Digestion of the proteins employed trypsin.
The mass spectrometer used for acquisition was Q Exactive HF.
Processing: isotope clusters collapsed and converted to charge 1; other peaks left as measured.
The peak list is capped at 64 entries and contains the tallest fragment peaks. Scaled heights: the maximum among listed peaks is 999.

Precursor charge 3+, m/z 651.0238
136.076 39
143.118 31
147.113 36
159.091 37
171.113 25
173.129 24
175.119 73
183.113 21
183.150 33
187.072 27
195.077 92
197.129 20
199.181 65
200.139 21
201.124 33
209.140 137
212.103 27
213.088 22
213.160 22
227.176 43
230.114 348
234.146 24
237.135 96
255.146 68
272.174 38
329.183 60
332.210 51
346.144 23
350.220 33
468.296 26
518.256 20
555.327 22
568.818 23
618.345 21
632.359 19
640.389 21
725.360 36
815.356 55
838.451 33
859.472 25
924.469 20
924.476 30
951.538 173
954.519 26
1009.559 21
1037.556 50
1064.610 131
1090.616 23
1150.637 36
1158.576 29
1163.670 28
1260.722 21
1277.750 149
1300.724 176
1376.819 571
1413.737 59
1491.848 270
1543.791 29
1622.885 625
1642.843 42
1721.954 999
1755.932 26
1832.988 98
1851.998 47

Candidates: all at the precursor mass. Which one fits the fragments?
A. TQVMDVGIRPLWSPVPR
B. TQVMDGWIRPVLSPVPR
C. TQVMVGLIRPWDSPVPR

Candidate A. Count of matched b and y ions: 12 for A, 10 for B and 9 for C.

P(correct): 99%
Labelled peaks: internal GI-28 143.118, imm(W) 159.091, internal GI 171.113, y1 175.119, internal PV 197.129, b2-18 212.103, b2-17 213.088, b2 230.114, y2-17 255.146, y2 272.174, b3 329.183, internal VMD 346.144, y4 468.296, y5 555.327, y8 951.538, y9-17 1090.616, y11-17 1260.722, y11 1277.750, y12 1376.819, y13 1491.848, y14 1622.885, y15 1721.954, y16-17 1832.988